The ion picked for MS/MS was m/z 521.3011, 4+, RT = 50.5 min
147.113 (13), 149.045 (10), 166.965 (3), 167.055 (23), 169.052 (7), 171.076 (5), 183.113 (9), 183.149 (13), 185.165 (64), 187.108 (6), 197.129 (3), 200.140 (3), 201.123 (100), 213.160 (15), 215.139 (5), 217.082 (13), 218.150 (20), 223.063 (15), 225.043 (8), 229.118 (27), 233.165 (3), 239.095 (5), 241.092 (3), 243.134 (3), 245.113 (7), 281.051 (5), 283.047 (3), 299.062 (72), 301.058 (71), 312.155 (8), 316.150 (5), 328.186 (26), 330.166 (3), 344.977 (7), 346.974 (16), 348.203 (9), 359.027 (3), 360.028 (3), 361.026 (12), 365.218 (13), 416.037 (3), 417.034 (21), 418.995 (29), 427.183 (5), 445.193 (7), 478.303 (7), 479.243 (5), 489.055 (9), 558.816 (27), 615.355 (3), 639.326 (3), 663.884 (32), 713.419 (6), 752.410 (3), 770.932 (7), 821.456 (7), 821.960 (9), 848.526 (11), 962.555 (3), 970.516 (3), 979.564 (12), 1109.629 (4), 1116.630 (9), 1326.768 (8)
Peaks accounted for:
y2-NH3	201.123
a2	185.165
y11²⁺	663.884
internal ID	229.118
y9²⁺	558.816
b3	328.186
y2	218.150
b2	213.160
y1	147.113
y3	365.218
internal TD	217.082
y8	979.564
y7	848.526
y9	1116.630
y3²⁺	183.113
internal PIH	348.203
y14²⁺ isotope	821.960
internal DVP	312.155
y11	1326.768
internal DLTD	445.193
y4	478.303
y14²⁺	821.456
y13²⁺	770.932
y12²⁺	713.419
internal LT	215.139
internal PIHM	479.243
internal TDV	316.150
internal DLT	330.166
y10²⁺	615.355
y2-H2O	200.140
internal VP	197.129
internal EI	243.134
What it could be: {"VIDLTDVPIHMKEILFAK": 0.99}
Modified residues: none
Chemical formula: C97H160N22O26S
Monoisotopic mass: 2081.1595 Da
Mass error: +7.6 ppm
Matched intensity: 56%
Precursor neutral mass: 2081.175 Da

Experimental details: Organism(s): Roseburia intestinalis L1-82. Digest: trypsin. The mass spectrometer used was Q Exactive, with HCD as the fragmentation method.